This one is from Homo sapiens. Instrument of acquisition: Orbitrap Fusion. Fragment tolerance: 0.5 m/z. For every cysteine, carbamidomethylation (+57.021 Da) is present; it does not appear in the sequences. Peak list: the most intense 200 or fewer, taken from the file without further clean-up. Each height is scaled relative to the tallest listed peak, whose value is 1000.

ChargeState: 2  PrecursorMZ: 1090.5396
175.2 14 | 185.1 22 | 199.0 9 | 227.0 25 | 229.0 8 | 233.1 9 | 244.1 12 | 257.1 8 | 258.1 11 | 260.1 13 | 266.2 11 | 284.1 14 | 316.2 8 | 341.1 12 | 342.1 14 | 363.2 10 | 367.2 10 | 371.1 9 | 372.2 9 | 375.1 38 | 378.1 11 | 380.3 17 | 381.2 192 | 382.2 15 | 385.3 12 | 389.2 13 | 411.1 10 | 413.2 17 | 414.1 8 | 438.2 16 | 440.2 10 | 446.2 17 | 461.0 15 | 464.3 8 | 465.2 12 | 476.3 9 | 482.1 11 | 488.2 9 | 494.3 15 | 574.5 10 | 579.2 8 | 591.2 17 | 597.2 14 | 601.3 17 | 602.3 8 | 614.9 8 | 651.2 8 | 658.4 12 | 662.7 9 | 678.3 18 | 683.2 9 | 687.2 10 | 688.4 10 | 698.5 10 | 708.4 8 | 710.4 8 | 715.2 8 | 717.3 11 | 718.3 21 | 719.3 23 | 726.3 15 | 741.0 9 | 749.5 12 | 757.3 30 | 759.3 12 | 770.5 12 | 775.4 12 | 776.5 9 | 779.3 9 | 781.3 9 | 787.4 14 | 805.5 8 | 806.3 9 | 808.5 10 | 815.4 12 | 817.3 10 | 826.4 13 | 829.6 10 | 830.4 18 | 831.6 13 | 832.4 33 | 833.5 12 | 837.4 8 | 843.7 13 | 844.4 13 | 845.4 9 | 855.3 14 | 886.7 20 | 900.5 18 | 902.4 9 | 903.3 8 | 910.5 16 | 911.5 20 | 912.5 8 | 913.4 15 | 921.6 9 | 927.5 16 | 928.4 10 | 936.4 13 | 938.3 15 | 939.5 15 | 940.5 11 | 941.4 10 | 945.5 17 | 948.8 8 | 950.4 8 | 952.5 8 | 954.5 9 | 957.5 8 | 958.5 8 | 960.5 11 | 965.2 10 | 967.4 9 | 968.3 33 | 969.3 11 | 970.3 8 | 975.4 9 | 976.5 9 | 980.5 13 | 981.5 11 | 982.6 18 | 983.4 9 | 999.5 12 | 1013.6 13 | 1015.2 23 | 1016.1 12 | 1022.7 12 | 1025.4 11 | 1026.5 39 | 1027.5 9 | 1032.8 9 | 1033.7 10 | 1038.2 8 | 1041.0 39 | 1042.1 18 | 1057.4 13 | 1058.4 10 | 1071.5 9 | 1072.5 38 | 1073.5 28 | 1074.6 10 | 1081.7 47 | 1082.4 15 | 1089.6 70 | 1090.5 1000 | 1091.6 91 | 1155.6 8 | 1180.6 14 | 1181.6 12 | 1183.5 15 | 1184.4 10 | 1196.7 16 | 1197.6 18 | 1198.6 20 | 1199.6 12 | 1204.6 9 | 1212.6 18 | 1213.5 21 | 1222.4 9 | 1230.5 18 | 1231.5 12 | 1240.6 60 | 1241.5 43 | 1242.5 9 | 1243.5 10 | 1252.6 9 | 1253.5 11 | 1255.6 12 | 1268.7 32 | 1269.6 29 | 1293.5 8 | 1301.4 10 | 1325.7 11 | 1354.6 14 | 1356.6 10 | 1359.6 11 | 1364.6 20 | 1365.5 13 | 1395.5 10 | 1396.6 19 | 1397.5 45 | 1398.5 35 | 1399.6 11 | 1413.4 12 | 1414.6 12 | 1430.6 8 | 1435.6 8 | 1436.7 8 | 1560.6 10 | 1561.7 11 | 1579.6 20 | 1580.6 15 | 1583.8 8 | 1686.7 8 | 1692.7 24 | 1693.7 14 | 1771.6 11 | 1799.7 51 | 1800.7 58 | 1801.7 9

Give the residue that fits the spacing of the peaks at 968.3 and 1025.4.
Taking the difference yields 57.1, in agreement with glycine (G), residue mass 57.0.

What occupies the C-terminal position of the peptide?
Lysine (K).

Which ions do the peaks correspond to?
284.1	y2
381.2	y3
494.3	y4
1155.6	y10
1212.6	y11
1325.7	y12
1583.8	y14
367.2	b3
482.1	b4
597.2	b5
726.3	b6
855.3	b7
968.3	b8
1025.4	b9
1082.4	b10
1686.7	b15
1799.7	b16
900.5	b16²⁺
476.3	y4-H2O
718.3	y6-H2O
465.2	b4-NH3
579.2	b5-H2O
837.4	b7-H2O
950.4	b8-H2O
1081.7	precursor-H2O²⁺
382.2	y3 iso1
969.3	b8 iso1
1800.7	b16 iso1

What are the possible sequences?
* K(+8.01)DDDDEEIGGPK(+8.01)EELIPEK(+8.01), 0.99

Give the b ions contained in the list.
b3, b4, b5, b6, b7, b8, b9, b10, b15 and b16.